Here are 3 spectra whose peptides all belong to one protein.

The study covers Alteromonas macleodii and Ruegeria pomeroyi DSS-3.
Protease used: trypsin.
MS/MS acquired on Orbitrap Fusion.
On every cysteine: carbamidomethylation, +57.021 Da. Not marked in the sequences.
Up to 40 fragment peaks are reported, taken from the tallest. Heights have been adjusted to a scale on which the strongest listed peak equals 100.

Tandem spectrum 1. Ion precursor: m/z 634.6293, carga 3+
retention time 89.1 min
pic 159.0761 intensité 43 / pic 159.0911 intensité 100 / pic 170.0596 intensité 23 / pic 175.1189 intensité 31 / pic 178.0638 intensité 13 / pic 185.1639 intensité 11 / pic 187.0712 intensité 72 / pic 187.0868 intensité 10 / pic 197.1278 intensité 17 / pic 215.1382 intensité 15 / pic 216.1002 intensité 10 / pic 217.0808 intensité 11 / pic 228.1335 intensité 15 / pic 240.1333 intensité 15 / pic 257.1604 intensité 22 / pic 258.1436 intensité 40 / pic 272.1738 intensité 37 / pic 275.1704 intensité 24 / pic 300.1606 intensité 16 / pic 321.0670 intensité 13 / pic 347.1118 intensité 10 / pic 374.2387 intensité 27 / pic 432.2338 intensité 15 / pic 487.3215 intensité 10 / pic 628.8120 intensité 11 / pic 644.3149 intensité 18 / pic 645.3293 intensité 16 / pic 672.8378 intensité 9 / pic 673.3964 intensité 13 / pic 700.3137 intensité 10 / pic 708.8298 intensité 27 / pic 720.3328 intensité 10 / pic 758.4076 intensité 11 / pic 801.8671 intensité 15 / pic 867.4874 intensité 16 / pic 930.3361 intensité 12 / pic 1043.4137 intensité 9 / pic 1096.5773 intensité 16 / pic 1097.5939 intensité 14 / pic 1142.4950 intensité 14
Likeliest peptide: GELWCCTQGHWIVQK
ID confidence: high
Peaks accounted for: 275.1704 (y2+), 374.2387 (y3+), 487.3215 (y4+), 673.3964 (y5+), 867.4874 (y7+), 1096.5773 (y9+), 628.8120 (y10++), 708.8298 (y11++), 801.8671 (y12++), 187.0712 (b2+), 257.1604 (y2-H2O+), 258.1436 (y2-NH3+), 700.3137 (y11-NH3++), 159.0761 (a2+), 228.1335 (VQ internal), 321.0670 (CC internal), 159.0911 (imm. W)

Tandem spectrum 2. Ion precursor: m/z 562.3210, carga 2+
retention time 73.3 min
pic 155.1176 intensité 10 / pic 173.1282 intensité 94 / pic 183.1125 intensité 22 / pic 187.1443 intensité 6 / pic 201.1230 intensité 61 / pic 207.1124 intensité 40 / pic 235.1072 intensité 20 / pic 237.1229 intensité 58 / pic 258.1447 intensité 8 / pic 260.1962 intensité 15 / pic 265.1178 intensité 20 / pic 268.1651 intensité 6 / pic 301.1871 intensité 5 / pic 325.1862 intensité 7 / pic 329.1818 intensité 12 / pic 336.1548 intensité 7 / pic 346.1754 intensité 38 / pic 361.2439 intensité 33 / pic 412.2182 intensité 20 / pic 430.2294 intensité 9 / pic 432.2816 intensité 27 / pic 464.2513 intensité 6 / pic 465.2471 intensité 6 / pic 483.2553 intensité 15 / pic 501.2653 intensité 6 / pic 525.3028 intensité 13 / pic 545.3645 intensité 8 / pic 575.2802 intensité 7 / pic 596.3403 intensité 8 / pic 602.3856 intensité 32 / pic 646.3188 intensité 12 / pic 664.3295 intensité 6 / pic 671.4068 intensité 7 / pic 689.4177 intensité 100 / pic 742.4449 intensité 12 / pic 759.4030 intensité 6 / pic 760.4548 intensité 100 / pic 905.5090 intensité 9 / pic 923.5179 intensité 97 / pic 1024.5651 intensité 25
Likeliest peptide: VTYASGLATIK
ID confidence: high
Peaks accounted for: 260.1962 (y2+), 361.2439 (y3+), 432.2816 (y4+), 545.3645 (y5+), 602.3856 (y6+), 689.4177 (y7+), 760.4548 (y8+), 923.5179 (y9+), 1024.5651 (y10+), 201.1230 (b2+), 671.4068 (y7-H2O+), 742.4449 (y8-H2O+), 905.5090 (y9-H2O+), 183.1125 (b2-H2O+), 346.1754 (b3-H2O+), 173.1282 (a2+), 207.1124 (YA-CO internal), 235.1072 (YA internal), 237.1229 (TY-CO internal), 258.1447 (SGL internal), 265.1178 (TY internal), 329.1818 (ASGL internal), 336.1548 (TYA internal)

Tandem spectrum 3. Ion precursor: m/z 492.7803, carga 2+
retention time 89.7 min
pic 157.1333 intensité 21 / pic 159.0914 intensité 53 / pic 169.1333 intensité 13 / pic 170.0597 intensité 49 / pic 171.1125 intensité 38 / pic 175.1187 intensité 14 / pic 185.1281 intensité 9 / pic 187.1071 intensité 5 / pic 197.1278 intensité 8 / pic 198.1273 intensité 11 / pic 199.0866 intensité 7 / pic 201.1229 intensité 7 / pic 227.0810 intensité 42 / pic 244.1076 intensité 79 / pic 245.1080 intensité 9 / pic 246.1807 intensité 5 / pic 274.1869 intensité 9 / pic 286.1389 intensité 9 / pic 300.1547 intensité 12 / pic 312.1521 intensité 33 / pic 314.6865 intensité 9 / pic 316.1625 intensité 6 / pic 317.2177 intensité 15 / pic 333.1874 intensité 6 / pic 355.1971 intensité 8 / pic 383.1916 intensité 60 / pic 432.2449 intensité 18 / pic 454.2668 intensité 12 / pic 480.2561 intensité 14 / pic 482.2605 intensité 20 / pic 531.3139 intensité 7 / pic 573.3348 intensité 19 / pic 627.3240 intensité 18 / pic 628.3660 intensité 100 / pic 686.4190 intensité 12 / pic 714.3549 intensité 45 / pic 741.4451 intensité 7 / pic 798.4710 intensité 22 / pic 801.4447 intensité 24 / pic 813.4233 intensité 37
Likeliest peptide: WGIPVDAVK
ID confidence: high
Peaks accounted for: 246.1807 (y2+), 317.2177 (y3+), 432.2449 (y4+), 531.3139 (y5+), 628.3660 (y6+), 314.6865 (y6++), 741.4451 (y7+), 798.4710 (y8+), 244.1076 (b2+), 286.1389 (VDA internal), 383.1916 (PVDA internal), 482.2605 (PVDAV internal), 159.0914 (imm. W), 245.1080 (b2+ 13C)
Probable co-eluting peptide: AVVSFFASR, charge 2, m/z 492.27; its peaks: 171.1125 (b2+), 175.1187 (y1+), 333.1874 (y3+), 480.2561 (y4+), 627.3240 (y5+), 714.3549 (y6+), 813.4233 (y7+)

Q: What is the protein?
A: Xanthine dehydrogenase family protein, large subunit (SPOA0414, Q5LKG7, Ruegeria pomeroyi).

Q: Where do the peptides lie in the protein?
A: GELWCCTQGHWIVQK (224-238), VTYASGLATIK (524-534), WGIPVDAVK (551-559).

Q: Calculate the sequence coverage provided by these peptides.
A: They cover 35 of 753 residues (5%).